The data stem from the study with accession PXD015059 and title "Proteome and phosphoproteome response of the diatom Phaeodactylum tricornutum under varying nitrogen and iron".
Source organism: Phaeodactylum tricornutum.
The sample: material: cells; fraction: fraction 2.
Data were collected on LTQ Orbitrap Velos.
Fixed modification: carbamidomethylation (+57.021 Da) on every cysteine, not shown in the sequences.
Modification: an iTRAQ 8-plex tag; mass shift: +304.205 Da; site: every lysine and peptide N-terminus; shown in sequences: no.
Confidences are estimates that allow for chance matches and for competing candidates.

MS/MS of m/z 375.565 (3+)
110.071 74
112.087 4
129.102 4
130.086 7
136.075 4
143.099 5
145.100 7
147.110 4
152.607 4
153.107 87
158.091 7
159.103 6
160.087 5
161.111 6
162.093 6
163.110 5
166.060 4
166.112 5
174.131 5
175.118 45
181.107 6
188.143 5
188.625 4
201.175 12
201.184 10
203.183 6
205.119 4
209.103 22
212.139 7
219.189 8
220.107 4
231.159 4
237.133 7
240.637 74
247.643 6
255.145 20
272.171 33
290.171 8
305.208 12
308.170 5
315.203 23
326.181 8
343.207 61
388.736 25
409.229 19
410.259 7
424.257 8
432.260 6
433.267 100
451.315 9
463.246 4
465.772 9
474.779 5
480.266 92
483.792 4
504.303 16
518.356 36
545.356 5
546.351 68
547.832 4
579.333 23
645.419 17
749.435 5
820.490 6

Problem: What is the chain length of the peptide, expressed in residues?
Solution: It contains 8 residues.

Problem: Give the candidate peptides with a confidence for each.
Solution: AGLVHAPR, probability 99%

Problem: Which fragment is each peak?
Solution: y1 175.118, y2 272.171, y3 343.207, y4 480.266, y4(2+) 240.637, y5 579.333, y5(2+) 290.171, y7 749.435, b2 433.267, b3 546.351, b4 645.419, y1-NH3 158.091, y2-NH3 255.145, y3-NH3 326.181, a3 518.356, HA-CO internal 181.107, HA internal 209.103, VH internal 237.133, VHA internal 308.170, imm. H 110.071, imm. R-NH3 112.087, cleaved tag 305.208

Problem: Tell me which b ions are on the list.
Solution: b2, b3 and b4.

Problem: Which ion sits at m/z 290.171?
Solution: m/z: 290.171 | Ion: y5(2+) | Description: the last 5 residues (VHAPR), charge 2+

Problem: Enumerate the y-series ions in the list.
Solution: y1, y2, y3, y4, y5 and y7.